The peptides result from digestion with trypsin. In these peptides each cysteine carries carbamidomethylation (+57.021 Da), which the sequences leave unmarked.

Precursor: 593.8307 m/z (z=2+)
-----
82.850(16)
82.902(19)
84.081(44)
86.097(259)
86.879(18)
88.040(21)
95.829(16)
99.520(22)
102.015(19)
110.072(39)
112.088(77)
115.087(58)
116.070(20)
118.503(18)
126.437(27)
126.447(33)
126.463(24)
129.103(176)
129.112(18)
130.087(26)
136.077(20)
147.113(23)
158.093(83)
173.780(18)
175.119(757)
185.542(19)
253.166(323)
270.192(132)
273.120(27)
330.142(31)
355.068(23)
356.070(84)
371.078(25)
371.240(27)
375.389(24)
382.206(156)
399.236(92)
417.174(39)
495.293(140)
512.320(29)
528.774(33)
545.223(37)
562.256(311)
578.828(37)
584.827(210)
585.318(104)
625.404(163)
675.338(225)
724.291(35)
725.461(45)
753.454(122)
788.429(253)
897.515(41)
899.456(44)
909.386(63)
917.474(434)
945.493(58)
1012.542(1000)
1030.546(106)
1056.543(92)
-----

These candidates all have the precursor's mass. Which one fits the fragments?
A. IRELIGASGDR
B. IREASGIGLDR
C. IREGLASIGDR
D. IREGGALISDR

Answer A: IRELIGASGDR. A count of matched b and y ions gives 12 for A, 7 for B, 7 for C and 7 for D.

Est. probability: 99%
Explained peaks: {"86.097": "immonium L/I", "88.040": "immonium D", "112.088": "immonium R-NH3", "129.112": "immonium R", "158.093": "y1-NH3+", "175.119": "y1+", "253.166": "b2-NH3+", "270.192": "b2+", "273.120": "y2-NH3+", "330.142": "y3-NH3+", "371.240": "a3+", "382.206": "b3-NH3+", "399.236": "b3+", "417.174": "y4-NH3+", "495.293": "b4-NH3+", "512.320": "b4+", "528.774": "y10-NH3++", "545.223": "y6-NH3+", "562.256": "y6+", "584.827": "parent-H2O++", "585.318": "parent-NH3++", "625.404": "b5+", "675.338": "y7+", "753.454": "b7+", "788.429": "y8+", "897.515": "b9+", "899.456": "y9-H2O+", "917.474": "y9+", "1012.542": "b10+", "1056.543": "y10-NH3+"}